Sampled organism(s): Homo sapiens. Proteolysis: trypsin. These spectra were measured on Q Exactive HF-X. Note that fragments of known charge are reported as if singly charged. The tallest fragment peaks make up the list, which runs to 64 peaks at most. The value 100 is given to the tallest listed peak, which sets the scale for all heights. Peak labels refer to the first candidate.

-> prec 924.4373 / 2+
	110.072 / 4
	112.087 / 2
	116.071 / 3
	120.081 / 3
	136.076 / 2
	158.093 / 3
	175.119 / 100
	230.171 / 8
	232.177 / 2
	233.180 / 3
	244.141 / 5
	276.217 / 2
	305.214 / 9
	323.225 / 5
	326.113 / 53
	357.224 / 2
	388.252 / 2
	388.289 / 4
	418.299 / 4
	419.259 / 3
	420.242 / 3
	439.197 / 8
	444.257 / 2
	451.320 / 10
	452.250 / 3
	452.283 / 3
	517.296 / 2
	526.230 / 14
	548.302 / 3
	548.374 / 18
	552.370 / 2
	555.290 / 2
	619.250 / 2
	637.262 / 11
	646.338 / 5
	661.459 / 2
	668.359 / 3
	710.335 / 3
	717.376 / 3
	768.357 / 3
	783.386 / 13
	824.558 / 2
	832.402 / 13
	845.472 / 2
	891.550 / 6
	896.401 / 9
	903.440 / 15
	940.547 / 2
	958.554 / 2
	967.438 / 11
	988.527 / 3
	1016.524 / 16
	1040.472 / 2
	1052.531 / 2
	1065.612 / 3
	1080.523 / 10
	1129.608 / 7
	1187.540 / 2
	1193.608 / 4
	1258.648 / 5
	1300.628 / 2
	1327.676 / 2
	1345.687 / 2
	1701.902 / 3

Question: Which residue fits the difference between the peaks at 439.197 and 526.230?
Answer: The spacing comes out at 87.033. That corresponds to serine (S), residue mass 87.032.

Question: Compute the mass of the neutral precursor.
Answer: Neutral mass = 2 × (m/z − 1.00728) = 1846.860 Da.

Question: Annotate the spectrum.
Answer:
112.087: imm. R-NH3
158.093: y(1)-NH3
175.119: y(1)
305.214: whole tag
326.113: y(2)
439.197: y(3)
452.250: b(1)
517.296: b(2)-CH4SO
526.230: y(4)
637.262: y(5)-H2O
646.338: b(3)-CH4SO
710.335: b(3)
717.376: b(4)-CH4SO
768.357: y(6)
832.402: b(5)-CH4SO
896.401: b(5)
903.440: b(6)-CH4SO
967.438: b(6)
1016.524: b(7)-CH4SO
1052.531: a(7)
1080.523: b(7)
1129.608: b(8)-CH4SO
1193.608: b(8)
1258.648: b(9)-CH4SO
1345.687: b(10)-CH4SO

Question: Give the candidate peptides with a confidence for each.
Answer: {"(tmtpro)-M(ox)EEADALIESLC(triox)R": 0.90}

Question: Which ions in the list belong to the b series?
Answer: b1, b3, b5, b6, b7 and b8.